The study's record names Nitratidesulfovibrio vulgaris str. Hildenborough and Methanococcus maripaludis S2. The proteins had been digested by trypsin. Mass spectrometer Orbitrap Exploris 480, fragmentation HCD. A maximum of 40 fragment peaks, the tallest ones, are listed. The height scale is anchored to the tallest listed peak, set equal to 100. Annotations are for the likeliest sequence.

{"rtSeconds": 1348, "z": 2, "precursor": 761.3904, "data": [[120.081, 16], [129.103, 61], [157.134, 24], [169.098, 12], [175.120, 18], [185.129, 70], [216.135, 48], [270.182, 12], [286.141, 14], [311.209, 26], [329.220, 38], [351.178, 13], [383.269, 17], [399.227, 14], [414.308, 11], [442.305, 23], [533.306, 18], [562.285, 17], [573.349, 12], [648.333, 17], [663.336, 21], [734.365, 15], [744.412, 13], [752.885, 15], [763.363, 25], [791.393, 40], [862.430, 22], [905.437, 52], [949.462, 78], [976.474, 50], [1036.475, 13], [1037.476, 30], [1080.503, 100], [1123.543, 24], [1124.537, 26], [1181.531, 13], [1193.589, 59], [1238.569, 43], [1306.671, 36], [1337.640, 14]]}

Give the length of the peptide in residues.
15 residues long.

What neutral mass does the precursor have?
Using (m/z − 1.00728) × 2, the mass is 1520.766 Da.

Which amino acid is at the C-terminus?
K = lysine.

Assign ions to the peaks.
120.081	F immonium
129.103	y1-H2O
157.134	a2
185.129	b2
286.141	internal AVD
399.227	b4
562.285	y5
663.336	y6
734.365	y7
791.393	y8
905.437	y9
976.474	y10
1123.543	y11
1124.537	y11 M+1
1238.569	y12
1337.640	y13

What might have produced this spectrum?
IAVDFANGATTNAEK
Confidence: almost certain
Further peaks fit a co-eluting peptide: SKLIMSVDDSASIR, charge 2, m/z 761.41; its peaks: y1 175.120, b2 216.135, b3 329.220, b4 442.305, y5 533.306, b5 573.349, y6 648.333, y7 763.363, y8 862.430, y9 949.462, y10 1080.503, y11 1193.589, y12 1306.671